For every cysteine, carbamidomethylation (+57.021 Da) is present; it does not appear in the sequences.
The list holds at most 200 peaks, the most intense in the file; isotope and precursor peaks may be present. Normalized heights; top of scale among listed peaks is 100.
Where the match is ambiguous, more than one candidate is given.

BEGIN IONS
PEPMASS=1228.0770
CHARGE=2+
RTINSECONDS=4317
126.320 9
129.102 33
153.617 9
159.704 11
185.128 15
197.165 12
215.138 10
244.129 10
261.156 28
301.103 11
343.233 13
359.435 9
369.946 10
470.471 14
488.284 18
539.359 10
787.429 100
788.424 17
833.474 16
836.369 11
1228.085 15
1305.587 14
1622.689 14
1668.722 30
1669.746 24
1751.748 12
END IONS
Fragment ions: 261.156 -> y_2; 488.284 -> y_4; 787.429 -> y_7; 1305.587 -> y_12; 1622.689 -> y_15; 1751.748 -> y_16; 343.233 -> b_3; 833.474 -> b_7; 1668.722 -> b_15; 129.102 -> y_1-H2O; 244.129 -> y_2-NH3; 539.359 -> b_5-H2O; 215.138 -> int(IT)
Potential peptides:
  KITLTFESDDNDSSDPTTNINK (strong, 90%)
Theoretical neutral mass: 2454.1398 Da | Intensity explained: 65% | Backbone bonds with an ion: 7 of 21 | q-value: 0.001 | Order taken from the database: K1-T3, L4-F6, S8-D10, N11-D15, P16-T18, N19-I20, N21-K22

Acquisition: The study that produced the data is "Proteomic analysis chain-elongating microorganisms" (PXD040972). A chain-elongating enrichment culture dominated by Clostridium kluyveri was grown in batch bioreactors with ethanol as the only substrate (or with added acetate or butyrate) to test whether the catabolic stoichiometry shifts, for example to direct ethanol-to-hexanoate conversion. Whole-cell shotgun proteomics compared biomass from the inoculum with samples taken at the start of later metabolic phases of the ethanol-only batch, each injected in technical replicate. Recorded for this sample: organism: Clostridium kluyveri-dominated enrichment culture; material: cell pellet; medium: mineral medium. The digesting enzyme was trypsin. Fragmentation by HCD; spectra measured on Q Exactive.